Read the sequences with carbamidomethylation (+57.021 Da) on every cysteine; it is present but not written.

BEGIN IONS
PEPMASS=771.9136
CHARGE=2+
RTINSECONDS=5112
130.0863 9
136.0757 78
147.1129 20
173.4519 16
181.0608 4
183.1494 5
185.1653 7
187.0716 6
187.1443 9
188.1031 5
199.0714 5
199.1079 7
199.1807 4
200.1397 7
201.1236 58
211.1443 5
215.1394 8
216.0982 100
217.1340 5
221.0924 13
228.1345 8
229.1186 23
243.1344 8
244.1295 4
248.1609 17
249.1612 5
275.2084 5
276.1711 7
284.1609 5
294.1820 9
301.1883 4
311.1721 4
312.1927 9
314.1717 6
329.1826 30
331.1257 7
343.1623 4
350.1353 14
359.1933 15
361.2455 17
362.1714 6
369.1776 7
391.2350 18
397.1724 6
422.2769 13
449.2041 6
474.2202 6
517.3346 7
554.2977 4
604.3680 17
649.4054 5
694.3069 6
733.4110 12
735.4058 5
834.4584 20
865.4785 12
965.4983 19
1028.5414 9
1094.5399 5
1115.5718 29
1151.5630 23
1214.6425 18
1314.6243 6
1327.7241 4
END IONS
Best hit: TNIVSYSENIFKK (very high, 99%)
Error: +2.4 ppm; Explained intensity: 45%; Source protein: Uncharacterized protein (HMPREF0397_1798, D5RF13); Species: Fusobacterium nucleatum; Measured neutral mass: 1541.813 Da; Order not fixed by the main ion series: T1-N2, S7-E8, N9-I10
Assignments: b2 at 216.10 | immonium Y at 136.08 | b3 at 329.18 | y9 at 1115.57 | y1 at 147.11 | y10 at 1214.64 | y3 at 422.28 | y7 at 865.48 | y8 at 1028.54 | y1-NH3 at 130.09 | internal-NI at 228.13 | internal-FK at 276.17 | internal-NI-CO at 200.14 | internal-SEN at 331.13 | y5 at 649.41 | b2-NH3 at 199.07 | a2 at 188.10 | y2 at 275.21 | b3-H2O at 311.17 | a3 at 301.19 | y11 at 1327.72
Likely also present: DLYGEMTESGVITK [z=2] - b2 at 229.12 | y2 at 248.16 | y3 at 361.25 | b4 at 449.20 | y5 at 517.33 | y6 at 604.37 | y7 at 733.41 | y8 at 834.46 | y9 at 965.50 | y10 at 1094.54 | y11 at 1151.56 | y12 at 1314.62

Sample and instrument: The sample is from Fusobacterium nucleatum subsp. nucleatum ATCC 23726. Proteolytic enzyme: trypsin. Fragment spectra were generated by HCD and measured on Orbitrap Fusion.